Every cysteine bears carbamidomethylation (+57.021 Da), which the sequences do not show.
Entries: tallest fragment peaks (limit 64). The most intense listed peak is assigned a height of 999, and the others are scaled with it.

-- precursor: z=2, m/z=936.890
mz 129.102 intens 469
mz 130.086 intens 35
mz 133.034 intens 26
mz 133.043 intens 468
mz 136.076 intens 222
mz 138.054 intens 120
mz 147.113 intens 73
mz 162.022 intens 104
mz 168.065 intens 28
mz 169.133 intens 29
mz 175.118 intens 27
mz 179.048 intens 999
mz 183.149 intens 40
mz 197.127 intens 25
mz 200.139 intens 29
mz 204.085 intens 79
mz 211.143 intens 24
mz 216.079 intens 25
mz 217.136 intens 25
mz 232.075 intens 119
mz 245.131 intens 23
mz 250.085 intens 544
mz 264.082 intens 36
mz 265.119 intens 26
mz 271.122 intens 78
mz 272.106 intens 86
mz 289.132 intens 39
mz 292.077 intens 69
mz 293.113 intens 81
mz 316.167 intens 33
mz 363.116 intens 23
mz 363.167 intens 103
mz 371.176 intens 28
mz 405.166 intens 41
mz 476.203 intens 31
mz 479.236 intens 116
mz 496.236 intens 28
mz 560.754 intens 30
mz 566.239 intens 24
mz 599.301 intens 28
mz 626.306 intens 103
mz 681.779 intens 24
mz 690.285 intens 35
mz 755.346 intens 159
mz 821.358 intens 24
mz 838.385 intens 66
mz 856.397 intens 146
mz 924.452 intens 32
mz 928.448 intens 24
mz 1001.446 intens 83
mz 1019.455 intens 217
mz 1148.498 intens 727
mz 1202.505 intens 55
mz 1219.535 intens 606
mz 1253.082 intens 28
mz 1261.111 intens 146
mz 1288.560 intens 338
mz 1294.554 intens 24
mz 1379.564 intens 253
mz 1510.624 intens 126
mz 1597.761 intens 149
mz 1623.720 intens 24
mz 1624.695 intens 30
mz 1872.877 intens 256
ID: NLNHFETYEACMLAC
Est. probability: 0.99
Other contenders: n/a
Calculated mass: 1871.7641 Da | Intensity explained: 68% | Bond coverage: 11 of 14 | Source protein: WAP, Kazal, immunoglobulin, Kunitz and NTR domain-containing protein 2 (WFIKKN2, Q8TEU8) | Precursor neutral mass: 1871.765 Da | Specificity: one end was not made by the enzyme
Fragment annotation:
mz,ion
179.05,y1
250.09,y2
363.17,y3
479.24,b4
626.31,b5
755.35,b6
856.40,b7
1019.46,b8
1148.50,b9
1219.54,b10
1379.56,b11
690.29,b11++
1510.62,b12
232.08,y2-H2O
838.39,b7-H2O
1001.45,b8-H2O
566.24,b9-NH3++
1202.51,b10-NH3
681.78,b11-NH3++
200.14,a2
217.14,internal ML-CO
245.13,internal ML
264.08,internal CM-CO
265.12,internal TY
292.08,internal CM
293.11,internal YE
316.17,internal MLA
363.12,internal ACM
133.04,C(cam) immonium
136.08,Y immonium

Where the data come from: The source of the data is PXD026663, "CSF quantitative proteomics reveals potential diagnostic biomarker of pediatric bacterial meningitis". Taxon: Homo sapiens. The proteins were cleaved with trypsin. The instrument was Q Exactive. The peak lists were processed by MaxQuant, which moves fragments of known charge to their 1+ m/z.